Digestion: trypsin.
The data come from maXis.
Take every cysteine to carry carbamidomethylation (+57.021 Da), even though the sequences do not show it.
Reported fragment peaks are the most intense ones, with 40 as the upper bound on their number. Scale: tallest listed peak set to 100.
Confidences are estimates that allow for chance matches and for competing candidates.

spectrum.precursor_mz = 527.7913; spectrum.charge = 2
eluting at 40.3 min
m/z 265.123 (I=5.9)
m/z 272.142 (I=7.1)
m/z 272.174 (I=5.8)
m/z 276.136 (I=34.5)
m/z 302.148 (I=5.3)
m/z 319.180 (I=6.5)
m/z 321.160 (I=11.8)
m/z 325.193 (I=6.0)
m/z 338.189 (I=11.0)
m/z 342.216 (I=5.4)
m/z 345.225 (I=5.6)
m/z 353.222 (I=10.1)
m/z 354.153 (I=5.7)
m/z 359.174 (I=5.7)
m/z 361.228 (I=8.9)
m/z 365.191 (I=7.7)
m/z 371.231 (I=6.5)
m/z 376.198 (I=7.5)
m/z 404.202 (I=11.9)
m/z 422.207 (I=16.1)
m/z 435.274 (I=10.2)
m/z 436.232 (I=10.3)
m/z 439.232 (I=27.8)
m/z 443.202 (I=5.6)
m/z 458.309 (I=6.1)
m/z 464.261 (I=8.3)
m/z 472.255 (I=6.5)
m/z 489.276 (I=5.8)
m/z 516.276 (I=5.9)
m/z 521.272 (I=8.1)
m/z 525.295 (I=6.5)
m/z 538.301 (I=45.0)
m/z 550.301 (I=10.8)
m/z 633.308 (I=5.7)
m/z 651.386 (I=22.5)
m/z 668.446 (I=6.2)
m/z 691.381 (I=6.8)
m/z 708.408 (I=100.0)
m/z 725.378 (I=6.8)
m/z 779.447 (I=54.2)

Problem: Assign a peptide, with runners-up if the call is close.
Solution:
1. GAFAGLVTYR (very strong, 99%)

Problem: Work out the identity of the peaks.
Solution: 276.136: b3 | 321.160: y2-NH3 | 371.231: internal-GLVT | 422.207: y3-NH3 | 439.232: y3 | 521.272: y4-NH3 | 538.301: y4 | 651.386: y5 | 691.381: y6-NH3 | 708.408: y6 | 779.447: y7